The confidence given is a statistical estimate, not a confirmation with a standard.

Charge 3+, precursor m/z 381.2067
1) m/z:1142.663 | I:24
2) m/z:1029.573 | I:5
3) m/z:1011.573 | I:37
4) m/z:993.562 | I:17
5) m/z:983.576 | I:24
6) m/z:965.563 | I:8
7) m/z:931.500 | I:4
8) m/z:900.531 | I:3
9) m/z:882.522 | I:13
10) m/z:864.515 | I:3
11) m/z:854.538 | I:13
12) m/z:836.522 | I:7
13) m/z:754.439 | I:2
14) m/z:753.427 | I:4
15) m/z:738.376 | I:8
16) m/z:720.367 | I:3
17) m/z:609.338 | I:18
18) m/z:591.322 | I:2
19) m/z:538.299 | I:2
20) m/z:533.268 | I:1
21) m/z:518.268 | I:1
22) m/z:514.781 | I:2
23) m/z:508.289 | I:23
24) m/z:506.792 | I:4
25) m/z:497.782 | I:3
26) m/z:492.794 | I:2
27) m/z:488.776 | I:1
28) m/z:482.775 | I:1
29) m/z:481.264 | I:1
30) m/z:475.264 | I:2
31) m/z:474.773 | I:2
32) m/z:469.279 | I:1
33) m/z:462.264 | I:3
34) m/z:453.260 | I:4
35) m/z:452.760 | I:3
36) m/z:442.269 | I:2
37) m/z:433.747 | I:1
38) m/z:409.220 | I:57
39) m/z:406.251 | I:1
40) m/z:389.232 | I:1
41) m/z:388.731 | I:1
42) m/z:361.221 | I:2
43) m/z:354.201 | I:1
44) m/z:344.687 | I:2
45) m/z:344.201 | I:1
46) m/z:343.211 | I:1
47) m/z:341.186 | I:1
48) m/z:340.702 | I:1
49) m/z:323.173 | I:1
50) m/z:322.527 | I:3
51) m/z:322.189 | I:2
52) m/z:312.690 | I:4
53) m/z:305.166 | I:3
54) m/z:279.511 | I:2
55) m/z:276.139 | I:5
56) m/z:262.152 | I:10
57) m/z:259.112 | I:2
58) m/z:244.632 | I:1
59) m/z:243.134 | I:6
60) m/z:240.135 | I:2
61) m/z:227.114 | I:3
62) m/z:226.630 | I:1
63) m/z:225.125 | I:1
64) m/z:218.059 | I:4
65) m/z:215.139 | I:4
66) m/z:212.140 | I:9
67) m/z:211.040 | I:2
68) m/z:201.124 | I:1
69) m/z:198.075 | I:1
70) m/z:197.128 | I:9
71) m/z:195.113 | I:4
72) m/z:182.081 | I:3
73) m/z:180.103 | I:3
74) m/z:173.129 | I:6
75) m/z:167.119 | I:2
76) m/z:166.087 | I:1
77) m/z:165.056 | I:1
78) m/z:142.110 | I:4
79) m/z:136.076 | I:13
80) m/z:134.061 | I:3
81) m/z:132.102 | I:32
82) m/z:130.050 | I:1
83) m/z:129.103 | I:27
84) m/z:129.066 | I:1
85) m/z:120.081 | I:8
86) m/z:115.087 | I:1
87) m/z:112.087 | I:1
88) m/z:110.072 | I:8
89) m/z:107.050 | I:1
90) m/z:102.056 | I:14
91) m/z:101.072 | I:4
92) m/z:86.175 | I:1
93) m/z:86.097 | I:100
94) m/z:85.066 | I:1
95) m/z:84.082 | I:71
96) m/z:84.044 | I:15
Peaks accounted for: 84.08 -> imm(K-NH3); 409.22 -> y(3); 508.29 -> y(4); 609.34 -> y(5); 84.04 -> imm(E-H2O); 102.06 -> imm(E); 212.14 -> b(2)-CH4SO; 120.08 -> imm(F); 738.38 -> y(6); 276.14 -> b(2); 720.37 -> y(6)-H2O; 259.11 -> b(2)-NH3; 322.19 -> y(2); 591.32 -> y(5)-H2O; 112.09 -> imm(R-NH3); 469.28 -> b(4)-CH4SO; 166.09 -> y(1)
Candidate: KM[Oxidation]KETVSRF
Match probability: 99%
Mods: oxidation on M2 | Elemental formula: C49H84N14O15S | Intensity explained: 33% | Cleavages seen: 7 of 8 | Protein: Sodium channel and clathrin linker 1 (SCLT1, Q96NL6) | Organism: Homo sapiens | Neutral mass: 1140.598 Da

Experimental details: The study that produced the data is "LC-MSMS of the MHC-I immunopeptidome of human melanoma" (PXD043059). Organism of origin: Homo sapiens. Conditions of this sample: extract: MHC class I immunoprecipitated peptides. Data were acquired on peptides that had not been treated with a protease. Which instrument? orbitrap.